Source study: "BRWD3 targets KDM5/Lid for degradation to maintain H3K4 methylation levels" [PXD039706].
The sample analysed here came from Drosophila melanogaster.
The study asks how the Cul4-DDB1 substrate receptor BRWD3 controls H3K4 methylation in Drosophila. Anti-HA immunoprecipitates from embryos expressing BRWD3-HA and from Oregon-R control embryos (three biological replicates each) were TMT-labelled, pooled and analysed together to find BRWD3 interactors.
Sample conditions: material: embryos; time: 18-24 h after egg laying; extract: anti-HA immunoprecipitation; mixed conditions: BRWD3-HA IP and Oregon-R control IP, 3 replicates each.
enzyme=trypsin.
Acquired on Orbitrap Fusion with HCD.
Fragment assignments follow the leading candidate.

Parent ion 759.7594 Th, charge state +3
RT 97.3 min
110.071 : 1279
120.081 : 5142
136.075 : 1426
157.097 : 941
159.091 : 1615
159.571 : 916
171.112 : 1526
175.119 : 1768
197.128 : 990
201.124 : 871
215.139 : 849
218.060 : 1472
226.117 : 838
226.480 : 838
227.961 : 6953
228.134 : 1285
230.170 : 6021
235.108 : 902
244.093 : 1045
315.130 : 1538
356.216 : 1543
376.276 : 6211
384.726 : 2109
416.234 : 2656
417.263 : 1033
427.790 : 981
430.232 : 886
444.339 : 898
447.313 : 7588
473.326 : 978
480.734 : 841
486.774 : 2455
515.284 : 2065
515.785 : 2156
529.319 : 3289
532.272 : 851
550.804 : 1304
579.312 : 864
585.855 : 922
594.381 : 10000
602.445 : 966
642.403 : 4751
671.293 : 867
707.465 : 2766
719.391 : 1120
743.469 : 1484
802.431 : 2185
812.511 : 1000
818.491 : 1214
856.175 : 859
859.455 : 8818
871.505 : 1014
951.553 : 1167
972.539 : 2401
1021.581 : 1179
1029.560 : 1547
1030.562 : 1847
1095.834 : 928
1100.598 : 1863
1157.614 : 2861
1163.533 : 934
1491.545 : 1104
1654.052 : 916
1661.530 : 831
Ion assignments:
- y1 +K[TMT6plex], 376.276
- y2 +A, 447.313
- y3 +F, 594.381
- y4 +L, 707.465
- y7 +ADQ, 1021.581
- b2 +[TMT6plex]-AD, 416.234
- b3 +L, 529.319
- b4 +I, 642.403
- b5 +C[Carbamidomethyl], 802.431
- b6 +G, 859.455
- b7 +L, 972.539
- b8 +G, 1029.560
- b9 +A, 1100.598
- b10 +G, 1157.614
- y5-NH3, 818.491
- GV internal, 157.097
- GL internal, 171.112
- C[Carbamidomethyl]G internal, 218.060
- GLG internal, 228.134
- DQ internal, 244.093
- ADQ internal, 315.130
- imm(F), 120.081
- intact tag, 230.170
- b8 iso1, 1030.562
Peptide: [TMT6plex]-ADLIC[Carbamidomethyl]GLGAGVADQLFAK[TMT6plex]
Reliability: 0.99
Mods: a TMT 6/10/11-plex tag on the N-terminus, carbamidomethylation on C5 and a TMT 6/10/11-plex tag on K18; Calculated mass: 2276.2604 Da; Intensity explained: 61%; Backbone bonds with an ion: 14 of 17; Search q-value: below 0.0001; Neutral mass: 2276.256 Da; Stretches of unproven order: A1-D2, A12-Q14